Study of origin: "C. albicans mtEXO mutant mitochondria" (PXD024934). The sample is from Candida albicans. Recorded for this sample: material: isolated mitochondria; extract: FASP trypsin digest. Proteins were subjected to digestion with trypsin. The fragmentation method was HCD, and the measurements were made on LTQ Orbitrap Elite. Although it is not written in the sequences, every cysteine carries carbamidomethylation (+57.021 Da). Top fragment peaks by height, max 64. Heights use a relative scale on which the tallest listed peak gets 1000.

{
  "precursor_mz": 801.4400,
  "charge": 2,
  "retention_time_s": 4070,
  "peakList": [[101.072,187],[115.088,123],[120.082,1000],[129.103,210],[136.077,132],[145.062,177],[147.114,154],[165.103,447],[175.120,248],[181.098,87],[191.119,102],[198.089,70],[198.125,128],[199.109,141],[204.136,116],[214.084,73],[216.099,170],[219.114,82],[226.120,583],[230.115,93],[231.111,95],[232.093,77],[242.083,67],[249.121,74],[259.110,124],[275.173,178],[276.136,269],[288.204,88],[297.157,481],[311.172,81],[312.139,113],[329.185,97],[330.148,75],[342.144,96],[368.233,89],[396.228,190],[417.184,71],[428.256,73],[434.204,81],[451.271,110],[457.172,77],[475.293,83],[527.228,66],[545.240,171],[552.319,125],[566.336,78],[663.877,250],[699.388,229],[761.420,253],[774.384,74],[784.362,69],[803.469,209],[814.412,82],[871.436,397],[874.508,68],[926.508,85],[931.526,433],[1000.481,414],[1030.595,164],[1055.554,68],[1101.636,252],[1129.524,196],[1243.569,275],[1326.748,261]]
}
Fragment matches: y1 (147.114), y2 (204.136), y3 (275.173), y5 (475.293), y8 (761.420), y9 (874.508), y10 (931.526), y11 (1030.595), y12 (1101.636), y14 (1326.748), y14 2+ (663.877), b2 (276.136), y1-H2O (129.103), b2-NH3 (259.110), internal PQA (297.157), internal QTV-H2O (311.172), internal QTV (329.185), internal PQAV (396.228), internal PQAVGI (566.336), immonium Q (101.072), immonium F (120.082)
First choice: FQPQAVGIGTQTVAGK, 0.99
Precursor mass error: +5.1 ppm | Bond coverage: 10 of 15 | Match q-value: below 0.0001 | Protein match: DNA damage-inducible protein 1 (DDI1, A0A1D8PFX6) | Position in protein: 229-244
Probable co-eluting peptide: SGSQNEEGDFTYLR, charge 2, m/z 801.86; its peaks: b2 (145.062), y1 (175.120), b3 (232.093), y2 (288.204), y3 (451.271), y4 (552.319), y5 (699.388), y6 (814.412), y7 (871.436), y8 (1000.481), y9 (1129.524), y10 (1243.569)